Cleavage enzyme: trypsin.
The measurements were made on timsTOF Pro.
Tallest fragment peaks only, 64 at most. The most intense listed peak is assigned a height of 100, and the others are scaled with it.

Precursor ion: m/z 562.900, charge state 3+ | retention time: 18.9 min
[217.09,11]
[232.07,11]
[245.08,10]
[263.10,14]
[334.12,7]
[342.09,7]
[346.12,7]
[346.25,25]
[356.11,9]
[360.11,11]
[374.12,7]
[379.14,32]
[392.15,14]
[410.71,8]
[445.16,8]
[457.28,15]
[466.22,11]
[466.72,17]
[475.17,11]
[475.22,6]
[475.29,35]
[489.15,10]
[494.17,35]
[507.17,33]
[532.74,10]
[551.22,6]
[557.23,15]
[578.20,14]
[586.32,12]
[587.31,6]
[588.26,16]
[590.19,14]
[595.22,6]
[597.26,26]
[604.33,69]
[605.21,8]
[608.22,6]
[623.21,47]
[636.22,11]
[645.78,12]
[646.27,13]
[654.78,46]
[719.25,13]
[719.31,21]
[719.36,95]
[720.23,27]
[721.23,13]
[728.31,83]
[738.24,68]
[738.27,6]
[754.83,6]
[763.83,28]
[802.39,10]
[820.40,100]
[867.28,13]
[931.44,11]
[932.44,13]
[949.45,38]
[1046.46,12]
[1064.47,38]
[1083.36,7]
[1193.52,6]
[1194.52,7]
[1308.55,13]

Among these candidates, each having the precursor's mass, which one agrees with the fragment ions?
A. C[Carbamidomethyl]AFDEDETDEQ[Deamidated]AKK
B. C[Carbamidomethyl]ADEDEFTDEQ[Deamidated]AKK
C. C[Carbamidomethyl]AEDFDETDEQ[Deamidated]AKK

A, i.e. C[Carbamidomethyl]AFDEDETDEQ[Deamidated]AKK. Matched b and y ions: 23 for A, 11 for B and 17 for C.

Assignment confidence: 0.99
Assignments: 232.07 is b(2), 245.08 is internal DE, 263.10 is internal FD, 342.09 is internal DED-H2O, 346.12 is internal DET, 346.25 is y(3), 360.11 is internal DED, 379.14 is b(3), 392.15 is internal FDE, 410.71 is y(7)^2, 445.16 is internal DEQ[Deamidated]A, 457.28 is y(4)-H2O, 466.22 is y(8)-H2O^2, 475.17 is internal EDET, 475.22 is y(8)^2, 475.29 is y(4), 494.17 is b(4), 507.17 is internal FDED, 532.74 is y(9)^2, 557.23 is precursor-NH3^3, 586.32 is y(5)-H2O, 587.31 is y(5)-NH3, 588.26 is y(10)-H2O^2, 595.22 is a(5), 597.26 is y(10)^2, 604.33 is y(5), 605.21 is b(5)-H2O, 623.21 is b(5), 645.78 is y(11)-H2O^2, 646.27 is y(11)-H2O^2 isotope, 654.78 is y(11)^2, 719.31 is y(12)-H2O^2, 719.36 is y(6), 720.23 is b(6)-H2O, 728.31 is y(12)^2, 738.24 is b(6), 754.83 is y(13)-H2O^2, 763.83 is y(13)^2, 802.39 is y(7)-H2O, 820.40 is y(7), 867.28 is b(7), 931.44 is y(8)-H2O, 932.44 is y(8)-H2O isotope, 949.45 is y(8), 1046.46 is y(9)-H2O, 1064.47 is y(9), 1083.36 is b(9), 1193.52 is y(10), 1194.52 is y(10) isotope, 1308.55 is y(11)